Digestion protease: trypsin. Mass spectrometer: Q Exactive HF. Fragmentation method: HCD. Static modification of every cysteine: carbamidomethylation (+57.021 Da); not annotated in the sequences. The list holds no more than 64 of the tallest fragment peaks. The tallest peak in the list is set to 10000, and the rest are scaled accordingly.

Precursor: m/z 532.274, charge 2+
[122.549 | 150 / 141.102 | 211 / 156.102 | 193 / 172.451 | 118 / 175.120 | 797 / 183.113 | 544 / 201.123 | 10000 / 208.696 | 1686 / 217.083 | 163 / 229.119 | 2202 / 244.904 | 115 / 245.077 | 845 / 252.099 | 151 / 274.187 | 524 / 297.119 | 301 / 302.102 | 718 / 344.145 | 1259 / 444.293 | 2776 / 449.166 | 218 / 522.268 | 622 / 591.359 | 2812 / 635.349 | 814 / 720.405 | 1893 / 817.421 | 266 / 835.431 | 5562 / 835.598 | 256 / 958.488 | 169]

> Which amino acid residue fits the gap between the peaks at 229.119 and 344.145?
The gap is 115.026, which matches aspartate (D), residue mass 115.027.

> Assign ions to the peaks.
201.123 a2; 835.431 y7; 591.359 y5; 444.293 y4; 229.119 b2; 720.405 y6; 344.145 b3; 245.077 internal DE; 175.120 y1; 274.187 y2; 817.421 y7-18; 449.166 internal DEFG; 217.083 internal DE-28

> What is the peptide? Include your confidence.
1) DLDEFGIVR, very high

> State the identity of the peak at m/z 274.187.
m/z 274.187 is y2: the last 2 residues (VR), charge 1+.

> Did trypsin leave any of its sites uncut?
No missed cleavages.

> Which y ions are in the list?
y1, y2, y4, y5, y6 and y7.